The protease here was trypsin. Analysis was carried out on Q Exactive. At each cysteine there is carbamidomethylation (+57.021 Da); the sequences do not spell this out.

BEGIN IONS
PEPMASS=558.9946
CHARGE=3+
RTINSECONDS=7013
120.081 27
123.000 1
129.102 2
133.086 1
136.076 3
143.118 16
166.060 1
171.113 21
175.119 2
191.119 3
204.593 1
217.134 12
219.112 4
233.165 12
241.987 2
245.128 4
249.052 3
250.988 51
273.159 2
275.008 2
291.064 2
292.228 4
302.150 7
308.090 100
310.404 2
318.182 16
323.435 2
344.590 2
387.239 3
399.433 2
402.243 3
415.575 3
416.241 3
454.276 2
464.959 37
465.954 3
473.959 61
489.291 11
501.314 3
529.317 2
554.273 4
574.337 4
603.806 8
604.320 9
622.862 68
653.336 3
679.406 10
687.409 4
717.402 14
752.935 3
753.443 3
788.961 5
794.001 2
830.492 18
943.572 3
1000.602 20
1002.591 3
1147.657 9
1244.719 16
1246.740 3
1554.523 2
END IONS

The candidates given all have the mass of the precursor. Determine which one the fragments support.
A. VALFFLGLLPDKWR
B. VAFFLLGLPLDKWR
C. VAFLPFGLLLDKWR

Candidate C, VAFLPFGLLLDKWR.

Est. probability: 0.99
Peak assignments:
120.08  immonium F
143.12  a2
171.11  b2
175.12  y1
191.12  internal AF-CO
217.13  internal PF-CO
219.11  internal AF
245.13  internal PF
302.15  internal PFG
318.18  b3
489.29  y3
574.34  y9++
604.32  y4
622.86  y10++
679.41  y11++
717.40  y5
752.94  y12++
753.44  y12++ M+1
830.49  y6
943.57  y7
1000.60  y8
1147.66  y9
1244.72  y10